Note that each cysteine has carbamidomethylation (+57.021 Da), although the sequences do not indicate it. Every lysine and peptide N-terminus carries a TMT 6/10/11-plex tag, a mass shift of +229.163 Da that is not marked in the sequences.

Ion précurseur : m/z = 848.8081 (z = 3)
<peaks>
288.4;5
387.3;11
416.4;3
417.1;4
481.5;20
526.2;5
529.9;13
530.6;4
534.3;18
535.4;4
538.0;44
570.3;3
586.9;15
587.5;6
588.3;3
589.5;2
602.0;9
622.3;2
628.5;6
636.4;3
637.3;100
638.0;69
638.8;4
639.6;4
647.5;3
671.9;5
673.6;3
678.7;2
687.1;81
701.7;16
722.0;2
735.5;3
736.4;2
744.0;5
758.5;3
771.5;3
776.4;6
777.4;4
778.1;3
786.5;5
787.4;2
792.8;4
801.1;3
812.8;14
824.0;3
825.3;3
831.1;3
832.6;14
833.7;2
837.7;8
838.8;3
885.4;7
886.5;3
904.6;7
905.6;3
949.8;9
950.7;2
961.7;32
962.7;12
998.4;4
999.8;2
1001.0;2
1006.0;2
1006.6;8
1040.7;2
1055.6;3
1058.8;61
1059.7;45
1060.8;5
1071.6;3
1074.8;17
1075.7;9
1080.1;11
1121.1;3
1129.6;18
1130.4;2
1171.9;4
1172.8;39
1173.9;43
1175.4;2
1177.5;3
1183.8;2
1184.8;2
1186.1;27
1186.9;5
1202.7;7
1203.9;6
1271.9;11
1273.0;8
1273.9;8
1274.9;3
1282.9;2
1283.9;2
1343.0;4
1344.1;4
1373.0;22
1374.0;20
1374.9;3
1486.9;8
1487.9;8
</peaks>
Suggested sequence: SVATLMEIQAVNPGQEIFVIR (near certain)
Modifications: only the fixed ones | Theoretical neutral mass: 2543.3984 Da | Precursor error: +1.6 ppm | Explained intensity: 65% | Backbone bonds with an ion: 13 of 20 | Protein: Adaptor protein complex 1/2 (AP-1/2) (PAPYR_2423, A0ABQ8UQC8) | Residues: 181-201 | Observed mass: 2543.402 Da | Termini: one end was not made by the enzyme | Order not fixed by the main ion series: S1-V2, A3-L5, E7-I8, P13-G14, Q15-E16, I17-F18
Fragment matches: y2 at 288.4; y3 at 387.3; y5 at 647.5; y7 at 904.6; y9 at 1058.8; y9(2+) at 529.9; y10 at 1172.8; y10(2+) at 586.9; y11 at 1271.9; y12 at 1343.0; b2 at 416.4; b5 at 701.7; b6 at 832.6; b8 at 1074.8; b8(2+) at 538.0; b9 at 1202.7; b9(2+) at 602.0; b10(2+) at 637.3; b11 at 1373.0; b11(2+) at 687.1; b12 at 1486.9; b12(2+) at 744.0; b16(2+) at 949.8; b18(2+) at 1080.1; b20(2+) at 1186.1; y9-18 at 1040.7; y8(2+) or b7(2+) at 481.5; y8 or b7 at 961.7; b6+i at 833.7; y7+i at 905.6; y9+i at 1059.7; b8+i at 1075.7; b9+i at 1203.9; y11+i at 1273.0; y12+i at 1344.1; b11+i at 1374.0; b12+i at 1487.9

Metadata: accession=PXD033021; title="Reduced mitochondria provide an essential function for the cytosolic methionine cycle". Source organism: Paratrimastix pyriformis. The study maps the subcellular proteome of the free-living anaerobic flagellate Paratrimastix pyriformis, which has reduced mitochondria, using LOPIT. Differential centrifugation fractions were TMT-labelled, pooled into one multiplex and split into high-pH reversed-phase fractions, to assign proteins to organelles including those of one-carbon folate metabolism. Sample conditions: material: cells; tmt channels: differential centrifugation subcellular fractions (LOPIT). The proteins were cleaved with trypsin. Instrument and fragmentation method: Orbitrap Fusion, CID. Low-resolution MS/MS; allow 0.5 m/z on fragment masses.